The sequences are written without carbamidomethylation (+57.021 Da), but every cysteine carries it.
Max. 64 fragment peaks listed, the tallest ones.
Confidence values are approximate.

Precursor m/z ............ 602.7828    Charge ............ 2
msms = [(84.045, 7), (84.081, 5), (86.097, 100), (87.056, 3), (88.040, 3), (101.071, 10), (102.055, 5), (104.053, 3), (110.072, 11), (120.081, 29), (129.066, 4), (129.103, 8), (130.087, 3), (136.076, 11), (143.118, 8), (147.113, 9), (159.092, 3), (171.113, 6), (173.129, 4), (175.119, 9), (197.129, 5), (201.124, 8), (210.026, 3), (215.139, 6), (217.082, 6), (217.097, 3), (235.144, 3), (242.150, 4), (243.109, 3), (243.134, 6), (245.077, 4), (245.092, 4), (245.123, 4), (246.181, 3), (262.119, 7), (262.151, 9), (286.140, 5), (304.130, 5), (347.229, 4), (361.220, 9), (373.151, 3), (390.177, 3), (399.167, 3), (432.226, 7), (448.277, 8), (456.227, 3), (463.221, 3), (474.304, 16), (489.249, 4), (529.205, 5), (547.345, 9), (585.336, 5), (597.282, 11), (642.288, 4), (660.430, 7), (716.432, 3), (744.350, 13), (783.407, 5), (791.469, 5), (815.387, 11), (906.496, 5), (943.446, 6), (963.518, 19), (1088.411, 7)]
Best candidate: FNQAFGFMSR
P(correct): 99%
Modified residues: none | Chemical formula: C55H77N15O14S | Bonds covered: 6 of 9 | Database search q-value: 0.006 | Termini: one end was not made by the enzyme
Ion assignments: 175.119 y(1); 262.151 y(2); 597.282 y(5); 744.350 y(6); 815.387 y(7); 943.446 y(8); 262.119 b(2); 390.177 b(3); 245.123 y(2)-NH3; 463.221 y(8)-H2O++; 245.092 b(2)-NH3; 373.151 b(3)-NH3; 84.045 imm(Q-NH3); 87.056 imm(N); 101.071 imm(Q); 104.053 imm(M); 120.081 imm(F)

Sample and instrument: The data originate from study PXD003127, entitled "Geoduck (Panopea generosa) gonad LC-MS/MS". Proteomic study of Pacific geoduck clam gonads from males and females sampled at early, middle and late reproductive stages to find protein biomarkers of the reproductive cycle. Each sample was analysed in technical triplicate. Conditions of this sample: organism: Panopea generosa; material: gonad. Enzymatic digestion was performed using trypsin. The instrument in this experiment was Q Exactive; ions were fragmented by HCD.